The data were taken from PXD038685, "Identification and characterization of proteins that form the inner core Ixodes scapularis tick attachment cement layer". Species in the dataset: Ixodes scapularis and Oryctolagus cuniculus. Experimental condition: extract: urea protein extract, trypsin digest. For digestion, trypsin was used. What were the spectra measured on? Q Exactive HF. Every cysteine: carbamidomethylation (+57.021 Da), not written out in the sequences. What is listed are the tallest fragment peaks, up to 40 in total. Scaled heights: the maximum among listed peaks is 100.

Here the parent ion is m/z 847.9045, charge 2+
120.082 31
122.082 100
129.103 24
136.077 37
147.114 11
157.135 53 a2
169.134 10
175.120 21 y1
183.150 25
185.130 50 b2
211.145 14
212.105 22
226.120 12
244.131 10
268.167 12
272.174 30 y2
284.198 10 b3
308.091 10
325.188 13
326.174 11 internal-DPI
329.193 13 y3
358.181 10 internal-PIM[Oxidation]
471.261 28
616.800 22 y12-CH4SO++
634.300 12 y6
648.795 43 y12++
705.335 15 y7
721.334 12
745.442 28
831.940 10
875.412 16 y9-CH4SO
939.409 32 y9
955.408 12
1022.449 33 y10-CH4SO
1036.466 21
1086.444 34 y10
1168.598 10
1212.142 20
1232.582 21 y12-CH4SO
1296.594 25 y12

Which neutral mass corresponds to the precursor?
Result 1693.794 Da; calc: (m/z − 1.00728) × 2.

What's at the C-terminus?
Arginine, written R.

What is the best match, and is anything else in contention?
{"AIVDPIM[Oxidation]SM[Oxidation]ASSMGPR": "98%"}

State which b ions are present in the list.
b2 and b3.

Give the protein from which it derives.
Putative vitellogenin-b (A0A4D5RKK6, Ixodes scapularis), residues 395 to 410.